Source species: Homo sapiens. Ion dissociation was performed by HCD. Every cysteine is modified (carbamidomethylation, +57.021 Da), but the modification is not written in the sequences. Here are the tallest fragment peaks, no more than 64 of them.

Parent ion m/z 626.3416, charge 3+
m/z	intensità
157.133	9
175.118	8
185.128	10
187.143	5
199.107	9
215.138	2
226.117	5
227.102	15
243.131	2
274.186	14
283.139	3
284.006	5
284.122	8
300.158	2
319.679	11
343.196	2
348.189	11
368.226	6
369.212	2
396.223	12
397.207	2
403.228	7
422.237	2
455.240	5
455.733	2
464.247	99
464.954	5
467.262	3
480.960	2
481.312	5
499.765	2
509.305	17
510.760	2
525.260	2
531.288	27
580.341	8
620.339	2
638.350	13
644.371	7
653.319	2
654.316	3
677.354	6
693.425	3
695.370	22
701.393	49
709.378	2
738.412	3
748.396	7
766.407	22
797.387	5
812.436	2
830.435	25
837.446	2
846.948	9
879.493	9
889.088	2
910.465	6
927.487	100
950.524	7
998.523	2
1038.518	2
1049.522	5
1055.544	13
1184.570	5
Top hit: LAPGAGLLEGAPEGIQEVR
Confidence in the match: very high, 99%
Modified residues: none; Precursor mass error: -1.3 ppm; Intensity explained: 76%; Protein match: Alpha-protein kinase 1 (ALPK1, Q96QP1); Stretches of unproven order: L1-A2, P3-G6
Identified fragments: y8+ at 927.487, y8++ at 464.247, y6+ at 701.393, y4+ at 531.288, y7+ at 830.435, internal PGAGLL at 509.305, internal PE at 227.102, y2+ at 274.186, y10+ at 1055.544, internal PGAGL at 396.223, b2+ at 185.128, internal PE-CO at 199.107, b10+ at 879.493, a2+ at 157.133, y17++ at 846.948, y1+ at 175.118, internal PEG at 284.122, b7+ at 580.341, b11+ at 950.524, y3+ at 403.228, y5+ at 644.371, y8-NH3+ at 910.465, internal APG at 226.117, y8-H2O++ at 455.240, b8+ at 693.425, internal PGAG at 283.139, b6+ at 467.262, y10-NH3+ at 1038.518, y9+ at 998.523, y8-NH3++ at 455.733, parent-H2O+++ at 620.339, internal LE at 243.131, y9++ at 499.765, internal LE-CO at 215.138, internal PEGI at 397.207